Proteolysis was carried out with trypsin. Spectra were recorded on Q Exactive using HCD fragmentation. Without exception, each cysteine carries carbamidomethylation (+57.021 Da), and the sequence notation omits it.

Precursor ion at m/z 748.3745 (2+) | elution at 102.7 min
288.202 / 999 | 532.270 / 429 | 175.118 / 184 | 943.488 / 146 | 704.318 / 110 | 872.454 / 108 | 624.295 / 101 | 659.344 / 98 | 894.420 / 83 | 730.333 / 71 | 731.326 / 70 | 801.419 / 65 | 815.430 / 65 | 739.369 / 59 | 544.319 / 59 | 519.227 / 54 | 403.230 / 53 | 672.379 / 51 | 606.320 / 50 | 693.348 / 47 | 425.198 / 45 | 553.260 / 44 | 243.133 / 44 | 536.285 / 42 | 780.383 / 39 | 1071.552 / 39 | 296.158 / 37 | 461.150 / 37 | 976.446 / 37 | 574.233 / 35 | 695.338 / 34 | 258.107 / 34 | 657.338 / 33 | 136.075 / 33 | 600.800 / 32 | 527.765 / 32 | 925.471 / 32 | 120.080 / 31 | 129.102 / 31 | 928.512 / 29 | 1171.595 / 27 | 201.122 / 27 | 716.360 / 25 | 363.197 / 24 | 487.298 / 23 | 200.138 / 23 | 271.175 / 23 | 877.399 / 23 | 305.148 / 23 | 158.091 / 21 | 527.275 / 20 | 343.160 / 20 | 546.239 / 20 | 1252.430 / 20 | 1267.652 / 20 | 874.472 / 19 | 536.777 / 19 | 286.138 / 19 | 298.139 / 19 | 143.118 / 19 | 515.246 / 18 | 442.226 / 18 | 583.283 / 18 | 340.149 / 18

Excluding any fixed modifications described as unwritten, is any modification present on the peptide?
Affirmative: cyclisation to pyroglutamate on the N-terminus.

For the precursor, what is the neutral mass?
Result 1494.734 Da; calc: (m/z − 1.00728) × 2.

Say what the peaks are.
* 158.09 = y1-NH3
* 175.12 = y1
* 296.16 = b3
* 425.20 = b4
* 442.23 = internal ALEQ
* 487.30 = y4
* 527.28 = y10-H2O 2+
* 527.77 = y10-NH3 2+
* 536.29 = y10 2+
* 544.32 = y5
* 553.26 = b5
* 600.80 = y11 2+
* 624.30 = b6
* 657.34 = y12 2+
* 672.38 = y6
* 695.34 = b7
* 739.37 = prec-H2O 2+
* 801.42 = y7
* 872.45 = y8
* 925.47 = y9-H2O
* 943.49 = y9
* 1071.55 = y10

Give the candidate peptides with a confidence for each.
1) [-17.0265]-QALEQAAEQGPSKR (prob. 99%)

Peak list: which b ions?
b3, b4, b5, b6 and b7.

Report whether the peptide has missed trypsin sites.
1 missed, following K13.